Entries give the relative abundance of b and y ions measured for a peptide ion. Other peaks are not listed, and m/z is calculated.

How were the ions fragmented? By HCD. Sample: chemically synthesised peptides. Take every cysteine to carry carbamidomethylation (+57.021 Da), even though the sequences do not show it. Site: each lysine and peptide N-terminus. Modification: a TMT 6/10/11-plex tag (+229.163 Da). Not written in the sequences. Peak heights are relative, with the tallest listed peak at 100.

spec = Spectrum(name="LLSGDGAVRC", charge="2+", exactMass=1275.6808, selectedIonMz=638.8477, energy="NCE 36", peak_list=[(179.048, 9, "y1+"), (335.150, 3, "y2+"), (343.254, 39, "b1+"), (434.218, 3, "y3+"), (456.338, 19, "b2+"), (543.370, 5, "b3+"), (549.827, 16, "b9++"), (562.277, 100, "y5+"), (600.392, 4, "b4+"), (715.419, 55, "b5+"), (734.325, 8, "y7+"), (772.440, 28, "b6+"), (821.357, 28, "y8+"), (843.477, 55, "b7+"), (934.441, 47, "y9+"), (942.546, 17, "b8+")])

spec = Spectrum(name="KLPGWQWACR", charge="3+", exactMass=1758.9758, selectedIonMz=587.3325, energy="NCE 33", peak_list=[(175.119, 32, "y1+"), (294.218, 47, "b1++"), (335.150, 4, "y2+"), (350.760, 100, "b2++"), (399.286, 5, "b3++"), (406.187, 9, "y3+"), (427.797, 22, "b4++"), (520.836, 26, "b5++"), (530.743, 18, "y8++"), (584.866, 83, "b6++"), (592.266, 20, "y4+"), (677.905, 25, "b7++"), (700.512, 8, "b2+"), (713.424, 34, "b8++"), (720.325, 12, "y5+"), (793.439, 11, "b9++"), (906.404, 4, "y6+"), (963.425, 6, "y7+"), (1040.666, 2, "b5+"), (1060.478, 33, "y8+"), (1173.562, 4, "y9+")])

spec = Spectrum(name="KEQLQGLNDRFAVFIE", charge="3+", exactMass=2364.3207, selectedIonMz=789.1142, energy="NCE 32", peak_list=[(148.060, 67, "y1+"), (261.145, 83, "y2+"), (358.739, 67, "b2++"), (422.768, 100, "b3++"), (479.310, 67, "b4++"), (543.340, 100, "b5++"), (571.850, 50, "b6++"), (628.392, 33, "b7++"), (685.414, 17, "b8++"), (742.927, 67, "b9++"), (881.488, 33, "y7+"), (930.031, 33, "b12++"), (979.565, 83, "b13++"), (1053.099, 83, "b14++"), (1280.663, 17, "y11+")])

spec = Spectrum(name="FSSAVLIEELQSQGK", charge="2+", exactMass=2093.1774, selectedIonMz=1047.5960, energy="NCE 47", peak_list=[(376.276, 21, "y1+"), (377.239, 66, "b1+"), (433.297, 35, "y2+"), (464.271, 47, "b2+"), (551.303, 80, "b3+"), (561.356, 9, "y3+"), (622.340, 100, "b4+"), (648.388, 12, "y4+"), (721.408, 65, "b5+"), (776.446, 3, "y5+"), (834.492, 28, "b6+"), (889.530, 2, "y6+"), (947.576, 5, "b7+"), (1018.573, 1, "y7+"), (1076.619, 4, "b8+")])

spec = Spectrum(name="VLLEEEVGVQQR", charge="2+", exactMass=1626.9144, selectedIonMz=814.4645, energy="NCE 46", peak_list=[(175.119, 53, "y1+"), (303.178, 11, "y2+"), (329.239, 100, "b1+"), (431.236, 8, "y3+"), (442.323, 66, "b2+"), (530.305, 4, "y4+"), (537.265, 1, "y9++"), (555.407, 35, "b3+"), (587.326, 11, "y5+"), (684.449, 37, "b4+"), (686.394, 18, "y6+"), (813.492, 33, "b5+"), (815.437, 10, "y7+"), (942.535, 27, "b6+"), (944.480, 9, "y8+"), (1041.603, 4, "b7+"), (1073.522, 4, "y9+"), (1098.624, 6, "b8+"), (1186.606, 4, "y10+"), (1299.690, 4, "y11+")])

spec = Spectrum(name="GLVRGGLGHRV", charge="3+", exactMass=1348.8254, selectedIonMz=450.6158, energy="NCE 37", peak_list=[(118.086, 2, "y1+"), (206.127, 3, "y3++"), (234.638, 7, "y4++"), (274.187, 9, "y2+"), (287.192, 20, "b1+"), (291.180, 7, "y5++"), (328.226, 29, "b4++"), (356.737, 4, "b5++"), (385.248, 8, "b6++"), (400.276, 93, "b2+"), (411.246, 12, "y3+"), (426.252, 7, "y8++"), (441.790, 8, "b7++"), (468.268, 51, "y4+"), (470.301, 86, "b8++"), (475.786, 4, "y9++"), (499.344, 40, "b3+"), (532.328, 5, "y10++"), (538.830, 100, "b9++"), (581.352, 9, "y5+"), (695.395, 49, "y7+"), (939.594, 9, "b8+")])

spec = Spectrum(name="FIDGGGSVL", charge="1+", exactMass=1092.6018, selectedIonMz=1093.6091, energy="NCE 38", peak_list=[(377.239, 100, "b1+"), (490.323, 36, "b2+"), (605.350, 85, "b3+"), (662.371, 11, "b4+"), (719.393, 13, "b5+"), (776.414, 16, "b6+"), (863.446, 30, "b7+"), (962.514, 7, "b8+")])

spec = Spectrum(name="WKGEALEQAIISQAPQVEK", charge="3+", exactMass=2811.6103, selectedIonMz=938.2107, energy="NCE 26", peak_list=[(376.276, 11, "y1+"), (415.253, 30, "y5++"), (416.250, 2, "b1+"), (450.771, 8, "y6++"), (480.289, 1, "b4++"), (505.318, 11, "y2+"), (515.808, 1, "b5++"), (558.317, 3, "y8++"), (572.350, 2, "b6++"), (604.387, 7, "y3+"), (614.859, 3, "y9++"), (636.871, 6, "b7++"), (700.901, 15, "b8++"), (732.445, 3, "y4+"), (736.419, 46, "b9++"), (770.948, 1, "y12++"), (773.507, 1, "b2+"), (792.961, 84, "b10++"), (829.498, 100, "y5+"), (849.503, 65, "b11++"), (893.019, 25, "b12++"), (900.535, 26, "y6+"), (957.048, 24, "b13++"), (992.567, 73, "b14++"), (1028.594, 8, "y7+"), (1030.609, 1, "b5+"), (1105.123, 2, "b16++"), (1115.626, 23, "y8+"), (1154.657, 1, "b17++"), (1219.178, 1, "b18++"), (1228.710, 11, "y9+"), (1471.831, 1, "b9+"), (1584.915, 1, "b10+")])

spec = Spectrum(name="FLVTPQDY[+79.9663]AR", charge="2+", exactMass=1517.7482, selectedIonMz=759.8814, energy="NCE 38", peak_list=[(175.119, 52, "y1+"), (246.156, 8, "y2+"), (377.239, 100, "b1+"), (415.166, 2, "y6++"), (489.186, 63, "y3+"), (490.323, 80, "b2+"), (589.391, 68, "b3+"), (604.213, 9, "y4+"), (690.439, 61, "b4+"), (829.324, 47, "y6+"), (915.550, 4, "b6+"), (930.372, 24, "y7+"), (1029.440, 16, "y8+"), (1142.524, 17, "y9+"), (1273.607, 2, "b8+")])

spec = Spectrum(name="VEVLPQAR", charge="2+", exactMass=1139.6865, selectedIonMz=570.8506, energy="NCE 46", peak_list=[(175.119, 56, "y1+"), (246.156, 11, "y2+"), (329.239, 22, "b1+"), (342.214, 3, "y6++"), (374.215, 1, "y3+"), (458.281, 100, "b2+"), (471.267, 32, "y4+"), (557.350, 82, "b3+"), (584.352, 9, "y5+"), (670.434, 46, "b4+"), (683.420, 16, "y6+"), (812.462, 11, "y7+"), (895.545, 2, "b6+")])

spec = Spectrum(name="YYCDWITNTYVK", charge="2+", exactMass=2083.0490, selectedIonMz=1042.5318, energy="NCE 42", peak_list=[(376.276, 49, "y1+"), (393.234, 54, "b1+"), (475.344, 20, "y2+"), (556.297, 19, "b2+"), (638.407, 12, "y3+"), (716.328, 8, "b3+"), (739.455, 7, "y4+"), (831.354, 100, "b4+"), (853.498, 5, "y5+"), (954.546, 7, "y6+"), (1017.434, 19, "b5+"), (1067.630, 1, "y7+"), (1130.518, 7, "b6+"), (1231.566, 2, "b7+"), (1345.608, 2, "b8+")])

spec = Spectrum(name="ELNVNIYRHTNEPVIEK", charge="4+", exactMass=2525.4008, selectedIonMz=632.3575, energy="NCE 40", peak_list=[(359.213, 22, "b1+"), (376.276, 66, "y1+"), (407.765, 3, "y5++"), (456.924, 3, "b9+++"), (472.297, 24, "b2+"), (484.610, 4, "y10+++"), (490.607, 2, "b10+++"), (505.318, 100, "y2+"), (528.621, 7, "b11+++"), (571.635, 7, "b12+++"), (586.340, 74, "b3+"), (603.986, 8, "b13+++"), (616.353, 26, "b8++"), (618.402, 99, "y3+"), (684.883, 15, "b9++"), (685.408, 33, "b4+"), (717.471, 22, "y4+"), (726.412, 4, "y10++"), (735.407, 7, "b10++"), (792.428, 22, "b11++"), (799.451, 29, "b5+"), (807.944, 4, "y11++"), (814.524, 18, "y5+"), (856.950, 31, "b12++"), (864.486, 2, "y12++"), (905.476, 13, "b13++"), (912.535, 9, "b6+"), (921.507, 2, "y13++"), (955.010, 3, "b14++"), (1075.599, 5, "b7+")])

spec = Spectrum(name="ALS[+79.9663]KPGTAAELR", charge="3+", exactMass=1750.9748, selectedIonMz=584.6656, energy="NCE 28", peak_list=[(175.119, 26, "y1+"), (288.203, 100, "y2+"), (301.207, 10, "b1+"), (414.291, 8, "b2+"), (469.777, 18, "b4++"), (546.815, 2, "b6++"), (559.320, 3, "y5+"), (586.353, 44, "y9++"), (632.857, 2, "b8++"), (668.376, 5, "b9++"), (732.897, 43, "b10++"), (789.439, 5, "b11++"), (814.442, 25, "y8+")])